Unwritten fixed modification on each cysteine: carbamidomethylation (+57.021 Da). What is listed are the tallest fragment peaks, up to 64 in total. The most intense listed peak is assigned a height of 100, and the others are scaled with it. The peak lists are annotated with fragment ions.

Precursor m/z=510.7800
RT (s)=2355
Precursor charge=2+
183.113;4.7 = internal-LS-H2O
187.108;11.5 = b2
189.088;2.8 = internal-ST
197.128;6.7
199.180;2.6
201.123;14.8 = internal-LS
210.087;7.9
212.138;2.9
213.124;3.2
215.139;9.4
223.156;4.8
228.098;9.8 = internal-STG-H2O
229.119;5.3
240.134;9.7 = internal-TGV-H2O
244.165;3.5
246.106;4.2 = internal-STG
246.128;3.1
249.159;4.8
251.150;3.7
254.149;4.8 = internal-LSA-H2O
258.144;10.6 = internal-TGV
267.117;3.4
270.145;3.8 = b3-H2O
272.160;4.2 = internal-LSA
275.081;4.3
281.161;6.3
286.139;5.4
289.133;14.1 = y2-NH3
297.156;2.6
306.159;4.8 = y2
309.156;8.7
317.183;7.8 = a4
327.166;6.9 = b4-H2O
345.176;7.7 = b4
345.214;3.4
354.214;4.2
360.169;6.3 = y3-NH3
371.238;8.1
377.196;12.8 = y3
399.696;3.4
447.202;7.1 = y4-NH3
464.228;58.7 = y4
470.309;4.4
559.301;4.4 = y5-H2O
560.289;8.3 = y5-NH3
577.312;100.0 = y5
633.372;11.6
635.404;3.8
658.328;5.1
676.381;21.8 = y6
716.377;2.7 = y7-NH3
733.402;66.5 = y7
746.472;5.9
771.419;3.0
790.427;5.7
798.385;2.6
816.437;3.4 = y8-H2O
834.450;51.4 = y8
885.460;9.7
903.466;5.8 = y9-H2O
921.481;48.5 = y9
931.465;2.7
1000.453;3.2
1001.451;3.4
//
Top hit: VSTGVLSAMR (0.99)
Mods: none | Chemical formula: C42H77N13O14S | Precursor mass error: +2.0 ppm | Explained intensity: 76% | Neutral mass: 1019.545 Da | Order not shown by the fragments: M9-R10

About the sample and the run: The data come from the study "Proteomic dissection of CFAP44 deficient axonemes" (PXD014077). Taxon: Leishmania mexicana MHOM/GT/2001/U1103. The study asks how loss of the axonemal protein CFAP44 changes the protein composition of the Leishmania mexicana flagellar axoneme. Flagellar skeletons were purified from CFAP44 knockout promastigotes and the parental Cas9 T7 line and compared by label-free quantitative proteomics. Conditions of this sample: strain: MHOM/GT/2001/U1103 Cas9 T7; material: flagellar skeletons (axonemes) of promastigotes; genotype: parental (Cas9 T7); extract: detergent- and salt-insoluble flagellar skeleton fraction. The protein sample was treated with trypsin for digestion. Instrument and fragmentation method: Q Exactive, HCD.